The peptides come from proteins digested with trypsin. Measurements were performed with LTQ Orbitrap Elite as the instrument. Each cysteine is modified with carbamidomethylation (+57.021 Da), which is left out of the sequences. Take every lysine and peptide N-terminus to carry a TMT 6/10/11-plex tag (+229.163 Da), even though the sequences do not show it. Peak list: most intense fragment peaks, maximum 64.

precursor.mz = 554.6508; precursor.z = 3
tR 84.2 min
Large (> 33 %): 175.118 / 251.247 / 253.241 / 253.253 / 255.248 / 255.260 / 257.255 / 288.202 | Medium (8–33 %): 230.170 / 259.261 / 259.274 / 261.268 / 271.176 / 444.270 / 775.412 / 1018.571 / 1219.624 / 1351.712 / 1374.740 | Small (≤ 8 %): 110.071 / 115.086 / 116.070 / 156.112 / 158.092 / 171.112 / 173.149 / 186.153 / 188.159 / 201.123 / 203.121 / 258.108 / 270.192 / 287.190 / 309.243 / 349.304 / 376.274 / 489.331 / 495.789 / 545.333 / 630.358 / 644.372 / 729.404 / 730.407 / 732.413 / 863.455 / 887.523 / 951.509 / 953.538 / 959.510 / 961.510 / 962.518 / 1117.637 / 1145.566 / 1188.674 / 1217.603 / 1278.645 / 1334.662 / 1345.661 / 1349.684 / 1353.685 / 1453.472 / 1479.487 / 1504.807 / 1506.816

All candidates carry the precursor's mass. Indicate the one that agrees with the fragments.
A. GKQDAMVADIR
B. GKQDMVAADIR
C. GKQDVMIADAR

B - GKQDMVAADIR.

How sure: 99%
Interpreted peaks:
* 158.092 = y1-NH3
* 175.118 = y1
* 230.170 = intact tag
* 258.108 = internal-AAD
* 270.192 = y2-H2O
* 271.176 = y2-NH3
* 287.190 = b1
* 288.202 = y2
* 444.270 = b4++
* 630.358 = b8++
* 644.372 = y6
* 775.412 = y7
* 887.523 = b4
* 1018.571 = b5
* 1117.637 = b6
* 1188.674 = b7
* 1374.740 = b9